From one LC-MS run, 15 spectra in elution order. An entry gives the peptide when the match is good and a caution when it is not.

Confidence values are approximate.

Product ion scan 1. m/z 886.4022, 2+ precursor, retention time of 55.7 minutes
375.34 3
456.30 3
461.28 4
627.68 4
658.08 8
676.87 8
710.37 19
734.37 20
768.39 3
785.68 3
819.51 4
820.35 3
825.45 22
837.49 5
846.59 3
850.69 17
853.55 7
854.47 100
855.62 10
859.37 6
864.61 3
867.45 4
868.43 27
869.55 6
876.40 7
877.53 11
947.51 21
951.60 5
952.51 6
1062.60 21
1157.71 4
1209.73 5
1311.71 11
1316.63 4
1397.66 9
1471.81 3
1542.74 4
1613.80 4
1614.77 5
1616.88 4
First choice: [TMT6plex]-DYSN[Deamidated]DWSPSDTVR
How sure: possible, 40%
Peak identities:
b5: 825.45
y9: 1062.60
y8: 947.51
b4: 710.37
prec-H2O++: 877.53
b10: 1397.66
y3: 375.34

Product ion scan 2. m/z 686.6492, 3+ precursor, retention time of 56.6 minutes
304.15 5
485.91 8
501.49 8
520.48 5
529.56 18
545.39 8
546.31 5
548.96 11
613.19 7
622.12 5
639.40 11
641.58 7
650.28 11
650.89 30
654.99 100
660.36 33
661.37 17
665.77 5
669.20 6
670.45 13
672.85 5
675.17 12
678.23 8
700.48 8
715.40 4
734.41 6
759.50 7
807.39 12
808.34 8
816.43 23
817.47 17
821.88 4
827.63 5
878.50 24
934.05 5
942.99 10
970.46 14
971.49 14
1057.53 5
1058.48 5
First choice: [TMT6plex]-DMESDYSGQGVDQ[Deamidated]LQR
How sure: likely, 75%
Other candidates: [TMT6plex]-DMESDYSGQGVDQLQ[Deamidated]R (unlikely, 15%)
Too few site-determining ions to place the modification firmly.
Taxon: Homo sapiens
Peak identities for the leading candidate:
y5: 660.36
b14++: 878.50
y7: 816.43
y5 iso1: 661.37
b6: 970.46
b5: 807.39
b10++: 650.28
b8-H2O++: 548.96
y9++: 501.49
y4: 545.39
b5 iso1: 808.34
y6: 759.50
b7: 1057.53
b13++: 821.88

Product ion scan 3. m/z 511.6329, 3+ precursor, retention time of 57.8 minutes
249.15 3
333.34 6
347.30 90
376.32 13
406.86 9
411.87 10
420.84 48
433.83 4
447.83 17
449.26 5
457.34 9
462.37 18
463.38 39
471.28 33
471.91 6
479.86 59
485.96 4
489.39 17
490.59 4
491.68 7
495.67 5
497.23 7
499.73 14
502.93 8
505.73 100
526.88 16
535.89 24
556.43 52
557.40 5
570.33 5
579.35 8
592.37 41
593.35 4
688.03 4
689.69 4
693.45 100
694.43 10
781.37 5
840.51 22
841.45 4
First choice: [TMT6plex]-NLVHFTESK[TMT6plex]
How sure: confident, 99%
Molecular formula: C64[13C]8H115N15[15N]2O19 | Backbone bonds with an ion: 5 of 8 | Taxon: Homo sapiens
Peak identities:
prec-H2O+++: 505.73
y4 or b4: 693.45
y4++ or b4++: 347.30
b3: 556.43
y5++ or b5++: 420.84
y3: 592.37
y2: 463.38
b6++: 471.28
b7++: 535.89
y5 or b5: 840.51
b6-H2O++: 462.37
y6++: 489.39
b7-H2O++: 526.88
y1: 376.32
b5-H2O++ or y5-H2O++: 411.87
b2: 457.34
b8++: 579.35
b8-H2O++: 570.33
b3 iso1: 557.40
y3 iso1: 593.35

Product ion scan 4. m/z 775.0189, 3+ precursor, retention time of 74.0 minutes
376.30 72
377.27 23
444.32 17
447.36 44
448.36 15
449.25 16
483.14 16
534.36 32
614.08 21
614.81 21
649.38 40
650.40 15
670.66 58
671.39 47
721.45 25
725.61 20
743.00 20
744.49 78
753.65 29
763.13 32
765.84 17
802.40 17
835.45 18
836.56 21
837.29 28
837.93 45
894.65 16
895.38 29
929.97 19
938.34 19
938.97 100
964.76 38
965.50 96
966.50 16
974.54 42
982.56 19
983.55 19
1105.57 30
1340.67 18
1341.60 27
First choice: [TMT6plex]-DC[Carbamidomethyl]EESN[Deamidated]M[Oxidation]DIFDADSAK[TMT6plex] as its M+1 isotope
How sure: likely, 70%
Other candidates: [TMT6plex]-DC[Carbamidomethyl]EESNM[Oxidation]DIFDADSAK[TMT6plex] as its M+2 isotope (unlikely, 20%)
The 1 Da shift has two readings: isotope or deamidation.
Taxon: Homo sapiens
Peak identities for the leading candidate:
b10++: 744.49
y1: 376.30
b9++: 670.66
y2: 447.36
y4: 649.38
y3: 534.36
b12++: 837.29
y1 iso1: 377.27
b8++: 614.08
y7: 982.56
b14++: 938.34
y10-NH3 or b9: 1340.67
y6: 835.45
y4 iso1: 650.40
y2 iso1: 448.36

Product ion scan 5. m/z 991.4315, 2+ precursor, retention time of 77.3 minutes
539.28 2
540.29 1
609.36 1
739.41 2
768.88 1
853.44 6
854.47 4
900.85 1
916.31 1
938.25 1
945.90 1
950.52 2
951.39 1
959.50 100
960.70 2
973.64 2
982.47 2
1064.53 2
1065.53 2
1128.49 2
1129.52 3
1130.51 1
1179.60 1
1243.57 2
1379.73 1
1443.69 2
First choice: [TMT6plex]-SYEEDM[Oxidation]EIAEGC[Carbamidomethyl]FR as its M+1 isotope
How sure: probable, 90%
Molecular formula: C80[13C]4H126N19[15N]O31S2 | Backbone bonds with an ion: 5 of 13 | Taxon: Homo sapiens
Peak identities:
b5: 853.44
b7: 1129.52
y4: 539.28
y9: 1128.49
y6: 739.41
b6-H2O: 982.47
b7 iso1: 1130.51
b3: 609.36

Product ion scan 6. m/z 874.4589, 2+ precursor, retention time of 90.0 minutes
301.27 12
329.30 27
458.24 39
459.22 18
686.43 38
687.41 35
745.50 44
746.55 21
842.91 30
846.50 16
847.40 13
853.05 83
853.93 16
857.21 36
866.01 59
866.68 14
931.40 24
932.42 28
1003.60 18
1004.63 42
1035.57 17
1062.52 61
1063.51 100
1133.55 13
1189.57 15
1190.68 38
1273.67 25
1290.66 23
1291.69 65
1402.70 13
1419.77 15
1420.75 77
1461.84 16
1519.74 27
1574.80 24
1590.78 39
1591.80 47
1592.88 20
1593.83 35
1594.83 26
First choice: [TMT6plex]-VQ[Deamidated]TGEEGMPLSTIR
How sure: probable, 85%
Molecular formula: C71[13C]4H127N18[15N]O26S | Backbone bonds with an ion: 6 of 13 | Taxon: Homo sapiens
Peak identities:
b8: 1062.52
b5: 745.50
b2: 458.24
y6: 686.43
b1: 329.30
y12-NH3: 1273.67
b7: 931.40
y12: 1290.66
b5 iso1: 746.55
y9: 1003.60
a6: 846.50
y13: 1419.77
y11: 1189.57
y13-NH3: 1402.70
a1: 301.27

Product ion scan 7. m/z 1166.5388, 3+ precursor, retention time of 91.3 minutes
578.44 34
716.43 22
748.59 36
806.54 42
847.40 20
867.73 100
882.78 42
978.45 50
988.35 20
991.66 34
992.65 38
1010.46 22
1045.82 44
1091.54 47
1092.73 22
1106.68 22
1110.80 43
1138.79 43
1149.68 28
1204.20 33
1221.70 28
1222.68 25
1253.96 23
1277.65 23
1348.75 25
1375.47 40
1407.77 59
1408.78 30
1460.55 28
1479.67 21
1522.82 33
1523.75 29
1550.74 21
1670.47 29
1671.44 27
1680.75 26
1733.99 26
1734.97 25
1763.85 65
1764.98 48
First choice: [TMT6plex]-NNEEMMIGEAMAETGHDGETENEGITTK[TMT6plex] as its M+1 isotope
How sure: likely, 80%
Other candidates: [TMT6plex]-NNEEMMIGEAMAETGHDGETEN[Deamidated]EGITTK[TMT6plex] (unlikely, 15%)
The 1 Da shift has two readings: isotope or deamidation.
Taxon: Homo sapiens
Peak identities for the leading candidate:
y11: 1407.77
b6: 978.45
b7: 1091.54
b17++: 1045.82
y19++: 1110.80
b19++: 1138.79
b23++: 1375.47
y5: 748.59
y3: 578.44
y7: 991.66
y12: 1522.82
y11 iso1: 1408.78
y12 iso1: 1523.75
b25++: 1460.55
y9: 1221.70
y9 iso1: 1222.68
b10: 1348.75
b21++: 1253.96
b9: 1277.65
b7 iso1: 1092.73
b4: 716.43
b11: 1479.67
b12: 1550.74
b16++: 988.35
b5: 847.40

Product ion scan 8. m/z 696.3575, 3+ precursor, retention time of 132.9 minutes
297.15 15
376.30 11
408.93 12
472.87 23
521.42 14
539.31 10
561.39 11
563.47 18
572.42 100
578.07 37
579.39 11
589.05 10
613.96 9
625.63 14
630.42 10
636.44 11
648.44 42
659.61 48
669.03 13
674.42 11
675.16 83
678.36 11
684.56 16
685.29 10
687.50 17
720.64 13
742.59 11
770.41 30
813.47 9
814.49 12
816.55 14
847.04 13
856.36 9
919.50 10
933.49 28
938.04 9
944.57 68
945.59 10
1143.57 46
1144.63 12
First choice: [TMT6plex]-IAFSPAQPLYAC[Carbamidomethyl]GSYGR
How sure: probable, 90%
Molecular formula: C92[13C]4H144N23[15N]O26S | Backbone bonds with an ion: 9 of 16 | Taxon: Homo sapiens
Peak identities:
y10++: 572.42
b7: 944.57
b10++: 659.61
y10: 1143.57
b4: 648.44
b9++: 578.07
y7: 770.41
y8: 933.49
y10-H2O++: 563.47
b8++: 521.42
b6: 816.55
y13++: 720.64
b14++: 847.04
y10 iso1: 1144.63
b6++: 408.93
y11++: 636.44
b3: 561.39
b15-H2O++: 919.50
y5: 539.31
b4-H2O: 630.42
b7 iso1: 945.59

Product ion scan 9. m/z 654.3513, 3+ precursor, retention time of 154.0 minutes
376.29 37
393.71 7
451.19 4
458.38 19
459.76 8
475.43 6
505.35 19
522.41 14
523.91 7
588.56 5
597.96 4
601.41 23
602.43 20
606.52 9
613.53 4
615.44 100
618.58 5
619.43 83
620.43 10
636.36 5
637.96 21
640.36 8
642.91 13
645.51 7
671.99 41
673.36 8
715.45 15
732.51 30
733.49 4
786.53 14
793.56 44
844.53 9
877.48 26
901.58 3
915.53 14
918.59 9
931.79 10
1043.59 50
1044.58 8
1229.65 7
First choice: [TMT6plex]-EANELQ[Deamidated]QWINEK[TMT6plex]
How sure: confident, 98%
Molecular formula: C81[13C]8H139N19[15N]2O28 | Backbone bonds with an ion: 8 of 11 | Taxon: Homo sapiens
Peak identities:
b8++: 615.44
y3: 619.43
b7: 1043.59
b11++: 793.56
b9++: 671.99
y1: 376.29
y4: 732.51
y3-H2O: 601.41
y2: 505.35
b6++: 458.38
y4-NH3: 715.45
b5: 786.53
b6: 915.53
b7++: 522.41
y3 iso1: 620.43
y5: 918.59
b8-H2O++: 606.52
y5++: 459.76
b4: 673.36
b7 iso1: 1044.58
b8: 1229.65
y6++: 523.91
y7++: 588.56
y4 iso1: 733.49
y5-NH3: 901.58

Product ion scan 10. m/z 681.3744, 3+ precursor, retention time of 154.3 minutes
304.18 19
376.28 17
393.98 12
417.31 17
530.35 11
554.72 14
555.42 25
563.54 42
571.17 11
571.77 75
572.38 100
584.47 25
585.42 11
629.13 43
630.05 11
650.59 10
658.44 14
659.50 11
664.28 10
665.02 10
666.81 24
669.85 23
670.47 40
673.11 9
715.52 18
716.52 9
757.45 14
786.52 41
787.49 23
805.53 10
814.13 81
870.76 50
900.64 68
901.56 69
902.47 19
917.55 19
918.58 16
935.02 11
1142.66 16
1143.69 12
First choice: [TMT6plex]-QLIMANPQMQQ[Deamidated]LIQR
How sure: possible, 45%
Other candidates: [TMT6plex]-QLIMANPQMQQLIQ[Deamidated]R (possible, 40%)
Too few site-determining ions to place the modification firmly.
Peak identities for the leading candidate:
b12++: 814.13
y9++: 571.77
b6: 900.64
b13++: 870.76
y10++ or b9++: 629.13
b8++: 563.54
y6 or b5: 786.52
b3: 584.47
y7: 917.55
b4: 715.52
y9: 1142.66
y5: 658.44
b11++: 757.45
y6++ or b5++: 393.98
y9 iso1: 1143.69
b3 iso1: 585.42
y11++: 664.28
b4 iso1: 716.52

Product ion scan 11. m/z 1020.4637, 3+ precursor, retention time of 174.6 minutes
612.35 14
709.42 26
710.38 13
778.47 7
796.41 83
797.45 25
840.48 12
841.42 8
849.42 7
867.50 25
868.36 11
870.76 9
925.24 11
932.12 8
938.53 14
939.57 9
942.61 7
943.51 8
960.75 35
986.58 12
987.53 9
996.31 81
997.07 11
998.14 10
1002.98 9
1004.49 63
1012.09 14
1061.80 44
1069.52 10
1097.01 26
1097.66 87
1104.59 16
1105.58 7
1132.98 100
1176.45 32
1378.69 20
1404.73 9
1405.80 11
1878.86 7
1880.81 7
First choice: [TMT6plex]-C[Carbamidomethyl]FGFVTYSNVEEADAAMAASPHAVDGN
How sure: probable, 90%
Molecular formula: C129[13C]4H196N33[15N]O45S2 | Backbone bonds with an ion: 11 of 26 | Taxon: Homo sapiens
Peak identities:
b19++: 1132.98
y8: 796.41
b16++: 996.31
b17++: 1061.80
b15++: 960.75
b20++: 1176.45
y7: 709.42
b18++: 1097.01
y9: 867.50
y8 iso1: 797.45
b7: 1104.59
y6: 612.35
y10: 938.53
y7 iso1: 710.38
b5: 840.48
y9 iso1: 868.36
b14++: 925.24
y11: 1069.52
y10 iso1: 939.57
b10: 1404.73
b5 iso1: 841.42
y9-H2O: 849.42
y8-H2O: 778.47
b7 iso1: 1105.58

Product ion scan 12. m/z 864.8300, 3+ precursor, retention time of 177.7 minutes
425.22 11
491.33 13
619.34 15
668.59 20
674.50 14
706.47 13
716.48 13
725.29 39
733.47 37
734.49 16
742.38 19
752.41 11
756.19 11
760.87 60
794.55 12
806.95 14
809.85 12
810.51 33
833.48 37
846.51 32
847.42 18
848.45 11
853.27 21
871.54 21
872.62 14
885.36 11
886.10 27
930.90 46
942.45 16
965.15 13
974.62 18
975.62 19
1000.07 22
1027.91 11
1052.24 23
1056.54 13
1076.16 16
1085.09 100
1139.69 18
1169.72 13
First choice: [TMT6plex]-LGGLTQ[Deamidated]APGNPVLAVQINQDK[TMT6plex]
How sure: likely, 65%
Other candidates: [TMT6plex]-LGGLTQAPGN[Deamidated]PVLAVQINQDK[TMT6plex] (unlikely, 15%)
Too few site-determining ions to place the modification firmly.
Peak identities for the leading candidate:
b14++: 760.87
b17++: 930.90
b13++: 725.29
y4: 733.47
y5: 846.51
b7: 871.54
b12++: 668.59
y6: 974.62
y5 iso1: 847.42
b10: 1139.69
y4 iso1: 734.49
y3 or b11++: 619.34
b7 iso1: 872.62
y2: 491.33

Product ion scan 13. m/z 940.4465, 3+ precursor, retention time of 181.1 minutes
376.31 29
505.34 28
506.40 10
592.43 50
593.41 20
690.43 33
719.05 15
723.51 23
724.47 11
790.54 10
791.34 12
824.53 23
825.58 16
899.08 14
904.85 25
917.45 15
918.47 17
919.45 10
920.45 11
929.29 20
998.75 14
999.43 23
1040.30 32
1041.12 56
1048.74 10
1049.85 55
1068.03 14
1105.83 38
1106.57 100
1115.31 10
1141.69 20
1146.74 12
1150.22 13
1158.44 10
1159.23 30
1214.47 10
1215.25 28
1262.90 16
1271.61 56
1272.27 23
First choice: [TMT6plex]-WC[Carbamidomethyl]NVQSTQDEFEELTMSQ[Deamidated]K[TMT6plex]
How sure: probable, 90%
Molecular formula: C115[13C]8H189N27[15N]2O42S2 | Backbone bonds with an ion: 7 of 18 | Taxon: Homo sapiens
Peak identities:
y3: 592.43
b16-H2O++: 1105.83
b3: 690.43
b15-H2O++: 1040.30
y1: 376.31
y2: 505.34
y5: 824.53
y4: 723.51
y3 iso1: 593.41
y5 iso1: 825.58
b5: 917.45
b14++: 998.75
y4 iso1: 724.47
b17++: 1158.44
y2 iso1: 506.40

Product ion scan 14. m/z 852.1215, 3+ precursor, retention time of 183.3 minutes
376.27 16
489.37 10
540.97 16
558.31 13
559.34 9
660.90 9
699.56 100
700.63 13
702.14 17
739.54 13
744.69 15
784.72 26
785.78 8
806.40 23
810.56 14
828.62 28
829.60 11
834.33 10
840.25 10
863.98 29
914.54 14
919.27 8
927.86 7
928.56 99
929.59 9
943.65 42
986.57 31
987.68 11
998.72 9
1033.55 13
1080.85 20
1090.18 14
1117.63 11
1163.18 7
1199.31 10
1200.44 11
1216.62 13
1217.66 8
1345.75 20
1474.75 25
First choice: [TMT6plex]-NVDLLSDMVQ[Deamidated]EHDEPILK[TMT6plex]
How sure: likely, 80%
Other candidates: [TMT6plex]-N[Deamidated]VDLLSDMVQEHDEPILK[TMT6plex] (unlikely, 15%)
Too few site-determining ions to place the modification firmly.
Taxon: Homo sapiens
Peak identities for the leading candidate:
y4: 699.56
b14++: 928.56
y6: 943.65
b7: 986.57
b13++: 863.98
y5: 828.62
b11: 1474.75
b12++: 806.40
b10: 1345.75
y1: 376.27
y7++: 540.97
b17++: 1090.18
y5-H2O: 810.56
y4 iso1: 700.63
b3: 558.31
b16++: 1033.55
b9: 1216.62
y5 iso1: 829.60
b8: 1117.63
b7 iso1: 987.68
y2: 489.37
b9 iso1: 1217.66

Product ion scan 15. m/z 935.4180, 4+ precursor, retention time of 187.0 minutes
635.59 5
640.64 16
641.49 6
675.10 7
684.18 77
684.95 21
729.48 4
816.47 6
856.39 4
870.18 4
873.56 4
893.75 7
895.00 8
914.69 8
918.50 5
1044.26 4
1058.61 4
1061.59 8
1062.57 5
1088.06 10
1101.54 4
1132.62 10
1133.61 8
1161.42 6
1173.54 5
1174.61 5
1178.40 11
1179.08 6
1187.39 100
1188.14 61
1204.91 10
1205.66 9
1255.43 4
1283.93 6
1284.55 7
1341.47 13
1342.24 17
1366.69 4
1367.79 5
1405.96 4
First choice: [TMT6plex]-GSGPSGGSGGGAN[Deamidated]GTSFSYTFHGDPHAMFAEFFGGR
How sure: possible, 45%
Peak identities:
b24++: 1187.39
y12++: 684.18
y24++: 1341.47
y10: 1132.62
y21++: 1204.91
y10 iso1: 1133.61
y9: 1061.59
y20++: 1161.42
y23++: 1283.93
b8: 816.47
y11++: 635.59
b13: 1173.54
y9 iso1: 1062.57
y12: 1366.69
b7: 729.48
y18++: 1044.26
b9: 873.56
y22++: 1255.43
b12: 1058.61

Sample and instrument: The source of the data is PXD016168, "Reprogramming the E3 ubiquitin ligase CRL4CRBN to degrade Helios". Biological source: Homo sapiens. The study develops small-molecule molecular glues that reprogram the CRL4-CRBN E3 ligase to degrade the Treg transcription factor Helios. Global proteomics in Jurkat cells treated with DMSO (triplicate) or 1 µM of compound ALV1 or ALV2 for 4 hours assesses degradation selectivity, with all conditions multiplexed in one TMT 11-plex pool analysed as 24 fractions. The peptides result from digestion with trypsin. Precursors were fragmented using CID; instrument: Orbitrap Fusion Lumos. Fragments were measured at unit resolution, so match them within 0.5 m/z.